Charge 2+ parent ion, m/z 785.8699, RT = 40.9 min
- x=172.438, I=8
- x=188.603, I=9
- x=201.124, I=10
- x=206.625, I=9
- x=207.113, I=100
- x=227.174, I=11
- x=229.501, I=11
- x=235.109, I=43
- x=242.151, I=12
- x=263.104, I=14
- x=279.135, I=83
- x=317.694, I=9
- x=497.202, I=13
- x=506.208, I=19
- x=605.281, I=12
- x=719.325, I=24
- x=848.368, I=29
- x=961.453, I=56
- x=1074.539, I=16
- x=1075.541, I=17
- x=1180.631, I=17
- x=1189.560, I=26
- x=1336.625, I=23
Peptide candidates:
- SFFDILENVDDEK [confident]
Modifications: none | Chemical formula: C70H103N15O26 | Monoisotopic mass: 1569.7199 Da | Precursor mass error: +3.4 ppm | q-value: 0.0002 | Measured neutral mass: 1569.725 Da | Order not fixed by the main ion series: S1-F2, D10-K13
Fragment matches:
- a2, 207.113
- int. IL, 227.174
- b2, 235.109
- int. FD, 263.104
- b4, 497.202
- y4, 506.208
- y5, 605.281
- y6, 719.325
- y7, 848.368
- y8, 961.453
- y9, 1074.539
- y9 M+1, 1075.541
- y10, 1189.560
- y11, 1336.625

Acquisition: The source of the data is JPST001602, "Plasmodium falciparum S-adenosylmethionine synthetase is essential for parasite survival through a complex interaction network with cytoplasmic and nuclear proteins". Experimental condition: organism: Plasmodium falciparum; strain: NF54; extract: streptavidin pull-down of biotinylated proteins; method: nanoLC-MS/MS Orbitrap Exploris 480 DDA positive mode. Protease for the digest: trypsin. Precursor fragmentation: HCD.